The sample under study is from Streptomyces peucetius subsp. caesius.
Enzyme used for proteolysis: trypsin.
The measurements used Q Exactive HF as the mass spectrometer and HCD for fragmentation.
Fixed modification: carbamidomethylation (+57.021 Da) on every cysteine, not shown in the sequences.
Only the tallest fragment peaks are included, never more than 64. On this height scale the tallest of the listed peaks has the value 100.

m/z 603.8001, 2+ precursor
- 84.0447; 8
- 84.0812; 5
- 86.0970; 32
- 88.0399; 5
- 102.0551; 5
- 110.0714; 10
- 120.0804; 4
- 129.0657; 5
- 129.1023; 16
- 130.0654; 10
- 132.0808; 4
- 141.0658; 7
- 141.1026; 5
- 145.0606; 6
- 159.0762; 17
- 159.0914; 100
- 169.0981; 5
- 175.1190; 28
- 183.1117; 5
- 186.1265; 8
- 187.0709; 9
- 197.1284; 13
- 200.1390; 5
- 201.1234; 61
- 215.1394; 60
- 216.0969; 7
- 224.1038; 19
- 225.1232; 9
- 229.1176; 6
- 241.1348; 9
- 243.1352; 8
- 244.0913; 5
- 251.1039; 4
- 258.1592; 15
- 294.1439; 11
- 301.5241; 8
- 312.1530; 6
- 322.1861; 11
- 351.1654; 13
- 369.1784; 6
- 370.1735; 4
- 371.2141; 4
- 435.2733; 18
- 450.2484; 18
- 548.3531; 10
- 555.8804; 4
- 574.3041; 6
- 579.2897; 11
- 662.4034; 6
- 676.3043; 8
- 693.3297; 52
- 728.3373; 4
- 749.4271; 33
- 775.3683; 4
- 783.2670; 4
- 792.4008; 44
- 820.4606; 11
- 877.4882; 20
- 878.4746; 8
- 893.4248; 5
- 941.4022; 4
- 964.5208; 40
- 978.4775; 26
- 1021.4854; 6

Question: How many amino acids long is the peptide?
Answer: The peptide has 10 residues.

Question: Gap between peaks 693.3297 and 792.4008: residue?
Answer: The residue mass of valine (V) is 99.0684, which matches the gap of 99.0711.

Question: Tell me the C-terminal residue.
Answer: Arginine (R)

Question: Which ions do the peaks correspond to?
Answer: 175.1190 [y1 +R], 450.2484 [y4 +GFA], 579.2897 [y5 +E], 693.3297 [y6 +N], 792.4008 [y7 +V], 978.4775 [y8 +W], 229.1176 [b2 +DI], 676.3043 [y6-17], 775.3683 [y7-17], 88.0399 [a1], 201.1234 [a2], 159.0762 [internal EG-28], 187.0709 [internal EG], 216.0969 [internal NE-28], 244.0913 [internal NE], 84.0447 [immonium E-18], 86.0970 [immonium L/I], 102.0551 [immonium E], 120.0804 [immonium F], 159.0914 [immonium W]

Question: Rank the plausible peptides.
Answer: DIWVNEGFAR
Posterior probability: 99%
Another precursor seems to contribute: ELSGASNILFR (2+), giving 243.1352 [b2], 322.1861 [y2], 435.2733 [y3], 548.3531 [y4], 662.4034 [y5], 749.4271 [y6], 877.4882 [y8], 964.5208 [y9]